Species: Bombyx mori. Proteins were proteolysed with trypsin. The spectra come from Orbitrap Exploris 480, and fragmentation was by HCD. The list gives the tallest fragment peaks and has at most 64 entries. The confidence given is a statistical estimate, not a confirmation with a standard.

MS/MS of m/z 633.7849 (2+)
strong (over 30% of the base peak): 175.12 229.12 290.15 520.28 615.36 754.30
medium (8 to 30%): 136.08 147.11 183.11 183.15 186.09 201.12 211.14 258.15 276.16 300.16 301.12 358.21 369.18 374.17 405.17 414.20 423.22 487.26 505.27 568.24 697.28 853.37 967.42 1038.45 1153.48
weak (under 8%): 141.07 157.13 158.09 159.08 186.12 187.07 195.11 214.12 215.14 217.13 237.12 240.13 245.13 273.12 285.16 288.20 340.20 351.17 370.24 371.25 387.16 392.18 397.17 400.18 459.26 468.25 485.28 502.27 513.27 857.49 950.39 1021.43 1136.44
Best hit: LDANVGEYN(+0.98)DR - 0.99
Modified residues: deamidation on N9; Elemental formula: C52H79N15O22; Theoretical neutral mass: 1265.5524 Da; Error: +2.2 ppm; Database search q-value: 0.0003; Measured neutral mass: 1265.555 Da; Residues whose order the peaks leave open: none
Explained peaks:
290.15	y2
754.30	y6
229.12	b2
175.12	y1
853.37	y7
568.24	y4
201.12	a2
967.42	y8
1038.45	y9
186.09	internal-AN
414.20	b4
405.17	y3
136.08	Imm-Y
301.12	internal-DAN
300.16	b3
1153.48	y10
697.28	y5
186.12	internal-NV-28
513.27	b5
397.17	b4-17
400.18	internal-DANV
158.09	y1-17
187.07	internal-DA
485.28	a5
285.16	internal-ANV
950.39	y8-17
273.12	y2-17
214.12	internal-NV
159.08	internal-DA-28
1021.43	y9-17